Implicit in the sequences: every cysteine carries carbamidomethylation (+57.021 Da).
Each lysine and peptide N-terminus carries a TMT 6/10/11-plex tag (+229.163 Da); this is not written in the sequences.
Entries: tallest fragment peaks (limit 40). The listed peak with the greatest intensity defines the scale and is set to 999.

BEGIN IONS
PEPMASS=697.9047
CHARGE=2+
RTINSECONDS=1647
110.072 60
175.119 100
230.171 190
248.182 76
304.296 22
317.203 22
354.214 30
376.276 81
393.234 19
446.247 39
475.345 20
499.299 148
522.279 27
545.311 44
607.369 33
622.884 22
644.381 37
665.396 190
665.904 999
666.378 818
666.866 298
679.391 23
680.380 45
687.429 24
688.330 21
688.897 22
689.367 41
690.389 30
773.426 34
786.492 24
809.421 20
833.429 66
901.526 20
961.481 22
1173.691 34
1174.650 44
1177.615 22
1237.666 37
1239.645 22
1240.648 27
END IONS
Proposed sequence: SEVVEM(ox)VK (0.90)
Mods: oxidation on M6 | Elemental formula: C55[13C]8H109N11[15N]2O19S | Matched intensity: 40% | Cleavages seen: 7 of 7 | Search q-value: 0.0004 | From protein: Phospholipid-transporting ATPase (Atp8a1, A0A8I5ZKC1) | Residues: 603-610 | Protein's organism: Rattus norvegicus | Neutral mass: 1393.795 Da | Order not fixed by the main ion series: none
Matched peaks: {"376.276": "y1", "475.345": "y2", "317.203": "b1", "446.247": "b2", "545.311": "b3", "644.381": "b4", "773.426": "b5", "687.429": "y4-64", "786.492": "y5-64", "665.904": "prec-64(2+)", "688.897": "prec-18(2+)", "230.171": "tag ion"}

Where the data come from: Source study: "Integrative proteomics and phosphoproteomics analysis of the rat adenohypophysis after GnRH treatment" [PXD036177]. The sample was sourced from Rattus norvegicus. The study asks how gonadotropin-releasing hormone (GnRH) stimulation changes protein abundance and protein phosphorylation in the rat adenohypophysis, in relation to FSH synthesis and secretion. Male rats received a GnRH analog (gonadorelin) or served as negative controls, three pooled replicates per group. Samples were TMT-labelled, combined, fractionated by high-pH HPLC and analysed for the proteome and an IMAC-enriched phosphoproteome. Digestion: trypsin. The spectra come from Q Exactive HF, and fragmentation was by HCD.